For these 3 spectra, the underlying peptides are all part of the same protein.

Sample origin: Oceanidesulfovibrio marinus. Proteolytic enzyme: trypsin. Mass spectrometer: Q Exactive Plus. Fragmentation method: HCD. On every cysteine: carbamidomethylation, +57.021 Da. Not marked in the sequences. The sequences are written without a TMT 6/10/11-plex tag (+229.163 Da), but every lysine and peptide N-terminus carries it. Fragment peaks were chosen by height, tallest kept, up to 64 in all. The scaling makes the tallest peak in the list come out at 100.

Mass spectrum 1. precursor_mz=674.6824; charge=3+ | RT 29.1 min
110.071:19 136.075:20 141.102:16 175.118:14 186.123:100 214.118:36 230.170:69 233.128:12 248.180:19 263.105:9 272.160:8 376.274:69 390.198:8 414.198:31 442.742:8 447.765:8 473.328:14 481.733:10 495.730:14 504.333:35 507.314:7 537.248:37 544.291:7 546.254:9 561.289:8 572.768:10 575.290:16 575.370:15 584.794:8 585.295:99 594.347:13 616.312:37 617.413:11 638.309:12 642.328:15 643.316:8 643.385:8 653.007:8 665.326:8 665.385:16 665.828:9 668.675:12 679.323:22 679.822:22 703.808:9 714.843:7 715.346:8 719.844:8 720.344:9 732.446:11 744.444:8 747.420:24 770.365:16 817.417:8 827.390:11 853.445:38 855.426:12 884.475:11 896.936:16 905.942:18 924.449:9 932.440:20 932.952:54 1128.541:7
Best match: CFKCDGMASMK
Confidence in the match: 0.99
Peak assignments:
230.170: whole tag
376.274: y1
390.198: b1
447.765: b3++
507.314: y2
585.295: b5++
594.347: y3
665.385: y4
668.675: p-H2O+++
679.323: b7++
679.822: b7++ M+1
714.843: b8++
715.346: b8++ M+1
853.445: y6

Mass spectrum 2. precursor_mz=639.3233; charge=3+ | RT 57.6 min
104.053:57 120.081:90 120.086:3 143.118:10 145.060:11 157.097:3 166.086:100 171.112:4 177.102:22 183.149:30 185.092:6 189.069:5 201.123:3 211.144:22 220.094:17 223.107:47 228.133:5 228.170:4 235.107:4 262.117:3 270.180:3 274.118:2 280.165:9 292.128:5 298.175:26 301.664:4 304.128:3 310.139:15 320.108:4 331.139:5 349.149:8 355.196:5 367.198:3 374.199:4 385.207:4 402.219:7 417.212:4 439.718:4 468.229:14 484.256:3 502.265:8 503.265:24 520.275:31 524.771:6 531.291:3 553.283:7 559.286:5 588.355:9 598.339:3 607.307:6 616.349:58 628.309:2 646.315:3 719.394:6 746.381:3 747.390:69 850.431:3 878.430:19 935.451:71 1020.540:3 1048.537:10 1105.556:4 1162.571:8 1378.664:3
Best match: GDTIMMGIGGFSPLSGF
Confidence in the match: 0.99
Peak assignments:
104.053: Imm-M
120.081: Imm-F
143.118: internal GI-CO
145.060: internal SG
157.097: internal SP-CO
166.086: y1
171.112: internal GI
183.149: internal PL-CO
185.092: internal SP
189.069: internal MG
201.123: internal LS
211.144: internal PL
223.107: y2
228.133: internal GIG
235.107: internal FS
262.117: internal GGF
280.165: internal SPL-H2O
292.128: y3-H2O
298.175: internal SPL
310.139: y3
320.108: internal MMG
349.149: internal GGFS
355.196: internal PLSG
385.207: internal SPLS
402.219: b2
502.265: y5-H2O
503.265: b3
520.275: y5
588.355: a4
598.339: b4-H2O
607.307: y6
616.349: b4
719.394: a5
747.390: b5
850.431: a6
878.430: b6
935.451: b7
1020.540: a8
1048.537: b8
1105.556: b9
1162.571: b10
1378.664: b12-H2O

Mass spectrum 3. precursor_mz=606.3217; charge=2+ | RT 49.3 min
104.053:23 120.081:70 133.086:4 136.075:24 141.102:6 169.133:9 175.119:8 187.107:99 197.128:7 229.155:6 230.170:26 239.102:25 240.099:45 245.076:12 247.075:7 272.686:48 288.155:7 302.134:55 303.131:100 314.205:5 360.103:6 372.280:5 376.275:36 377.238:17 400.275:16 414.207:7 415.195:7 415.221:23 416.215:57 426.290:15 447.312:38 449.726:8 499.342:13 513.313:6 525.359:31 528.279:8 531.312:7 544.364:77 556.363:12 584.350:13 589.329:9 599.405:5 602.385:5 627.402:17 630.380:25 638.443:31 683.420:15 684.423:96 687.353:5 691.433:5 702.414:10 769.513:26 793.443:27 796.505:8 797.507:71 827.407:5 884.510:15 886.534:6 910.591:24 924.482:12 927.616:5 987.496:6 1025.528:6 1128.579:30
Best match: FPGVYMTPA
Confidence in the match: 0.99
Peak assignments:
104.053: Imm-M
120.081: Imm-F
136.075: Imm-Y
187.107: y2
230.170: whole tag
288.155: y3
377.238: b1
531.312: b3
602.385: a4
630.380: b4
793.443: b5
924.482: b6
1025.528: b7

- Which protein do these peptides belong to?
  sulfate adenylyltransferase (sat, A0A6P1ZKR7).

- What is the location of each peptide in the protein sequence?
  GDTIMMGIGGFSPLSGF (44-60), FPGVYMTPA (182-190), CFKCDGMASMK (353-363).

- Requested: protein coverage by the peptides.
  9% of the sequence (37 out of 428 residues).